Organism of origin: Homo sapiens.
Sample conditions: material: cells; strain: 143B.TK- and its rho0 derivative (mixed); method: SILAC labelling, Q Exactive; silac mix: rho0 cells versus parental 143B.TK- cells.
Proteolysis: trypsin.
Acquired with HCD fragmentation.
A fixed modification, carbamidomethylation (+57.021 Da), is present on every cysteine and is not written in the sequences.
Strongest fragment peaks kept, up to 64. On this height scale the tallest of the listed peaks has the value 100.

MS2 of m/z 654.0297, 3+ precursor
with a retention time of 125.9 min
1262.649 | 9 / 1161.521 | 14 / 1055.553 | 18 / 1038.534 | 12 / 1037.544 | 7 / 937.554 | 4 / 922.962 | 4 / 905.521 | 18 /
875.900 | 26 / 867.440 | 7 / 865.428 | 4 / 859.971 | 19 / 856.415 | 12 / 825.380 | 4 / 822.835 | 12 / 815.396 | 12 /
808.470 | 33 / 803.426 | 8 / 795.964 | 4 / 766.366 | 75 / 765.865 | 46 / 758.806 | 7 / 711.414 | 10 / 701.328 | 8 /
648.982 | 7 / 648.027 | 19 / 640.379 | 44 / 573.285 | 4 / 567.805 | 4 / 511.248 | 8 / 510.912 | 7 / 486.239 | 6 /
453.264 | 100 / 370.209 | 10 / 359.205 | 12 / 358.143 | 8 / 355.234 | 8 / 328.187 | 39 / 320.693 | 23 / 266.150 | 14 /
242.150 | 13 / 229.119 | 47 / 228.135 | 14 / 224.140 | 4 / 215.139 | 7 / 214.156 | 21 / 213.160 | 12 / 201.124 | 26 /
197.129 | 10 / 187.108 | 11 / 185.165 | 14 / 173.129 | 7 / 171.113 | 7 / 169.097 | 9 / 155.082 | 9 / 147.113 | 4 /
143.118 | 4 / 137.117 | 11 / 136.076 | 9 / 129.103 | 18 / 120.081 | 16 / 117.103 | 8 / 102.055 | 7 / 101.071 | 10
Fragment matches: {"359.205": "y3", "640.379": "y6", "320.693": "y6²⁺", "711.414": "y7", "808.470": "y8", "905.521": "y9", "453.264": "y9²⁺", "1262.649": "y12", "803.426": "y15²⁺", "859.971": "y16²⁺", "242.150": "b2", "355.234": "b3", "1055.553": "b9", "228.135": "y4-NH3²⁺", "224.140": "b2-H2O", "1037.544": "b9-H2O", "1038.534": "b9-NH3", "567.805": "b10-H2O²⁺", "101.071": "a1", "214.156": "a2", "648.027": "parent-H2O³⁺", "169.097": "internal PA", "173.129": "internal LS-CO", "201.124": "internal LS", "266.150": "internal PPA", "358.143": "internal PME", "486.239": "internal KPME", "102.055": "E immonium"}
Peptide: QLLSQKPMEPPAPAIPSR
Reliability: high
Modified residues: none
Chemical formula: C87H146N24O25S
Mass error: +3.1 ppm
Backbone bonds with an ion: 8 of 17
Protein match: Transcriptional-regulating factor 1 (TRERF1, Q96PN7)
Organism: Homo sapiens
Observed mass: 1959.067 Da
Order not shown by the fragments: Q1-L2, S4-K6, P7-E9, P13-I15, P16-R18